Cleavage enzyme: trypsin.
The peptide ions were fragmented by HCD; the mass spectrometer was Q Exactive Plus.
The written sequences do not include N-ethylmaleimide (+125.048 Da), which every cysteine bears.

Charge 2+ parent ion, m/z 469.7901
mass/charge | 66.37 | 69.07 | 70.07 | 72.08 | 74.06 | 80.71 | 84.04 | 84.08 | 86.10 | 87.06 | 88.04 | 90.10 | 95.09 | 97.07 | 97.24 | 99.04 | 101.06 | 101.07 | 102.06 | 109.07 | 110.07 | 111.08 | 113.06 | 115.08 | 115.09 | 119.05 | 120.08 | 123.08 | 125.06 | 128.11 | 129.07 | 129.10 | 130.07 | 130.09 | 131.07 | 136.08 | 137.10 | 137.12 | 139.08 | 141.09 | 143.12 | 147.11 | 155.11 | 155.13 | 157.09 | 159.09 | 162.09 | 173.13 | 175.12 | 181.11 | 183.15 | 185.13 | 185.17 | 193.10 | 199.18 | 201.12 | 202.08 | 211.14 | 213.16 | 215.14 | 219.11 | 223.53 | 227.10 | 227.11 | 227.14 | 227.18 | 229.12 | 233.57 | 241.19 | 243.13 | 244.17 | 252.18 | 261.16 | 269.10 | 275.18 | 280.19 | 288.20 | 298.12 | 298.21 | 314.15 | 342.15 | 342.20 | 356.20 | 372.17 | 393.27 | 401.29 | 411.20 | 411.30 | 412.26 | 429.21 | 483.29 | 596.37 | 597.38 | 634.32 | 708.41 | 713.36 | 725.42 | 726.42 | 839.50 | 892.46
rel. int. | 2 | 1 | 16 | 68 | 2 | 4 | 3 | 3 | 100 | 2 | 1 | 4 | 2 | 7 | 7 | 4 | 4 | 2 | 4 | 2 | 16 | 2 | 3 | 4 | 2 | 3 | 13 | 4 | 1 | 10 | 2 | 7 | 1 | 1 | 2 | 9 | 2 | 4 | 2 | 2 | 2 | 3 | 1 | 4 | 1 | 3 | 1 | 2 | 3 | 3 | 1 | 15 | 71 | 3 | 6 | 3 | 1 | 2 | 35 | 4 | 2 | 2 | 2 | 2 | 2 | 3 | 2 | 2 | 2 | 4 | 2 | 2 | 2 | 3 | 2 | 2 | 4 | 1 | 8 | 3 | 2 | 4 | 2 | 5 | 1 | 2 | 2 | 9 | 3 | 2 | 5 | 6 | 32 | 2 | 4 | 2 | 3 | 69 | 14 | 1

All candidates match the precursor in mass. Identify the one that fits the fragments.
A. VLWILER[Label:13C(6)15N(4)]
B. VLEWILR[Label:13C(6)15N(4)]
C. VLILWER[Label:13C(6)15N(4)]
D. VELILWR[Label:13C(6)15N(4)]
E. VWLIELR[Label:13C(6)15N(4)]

B fits best. How many b and y ions match? 4 for A, 8 for B, 4 for C, 5 for D and 3 for E.

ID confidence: 99%
Explained peaks:
y1	185.13
y2	298.21
y3	411.30
y4	597.38
y5	726.42
y6	839.50
b2	213.16
b3	342.20
y5-H2O	708.41
a2	185.17
internal IL-CO	199.18
internal LE-CO	215.14
internal IL	227.18
internal LE	243.13
internal LEW-H2O	411.20
internal LEW	429.21
immonium V	72.08
immonium E-H2O	84.04
immonium L/I	86.10
immonium E	102.06
immonium W	159.09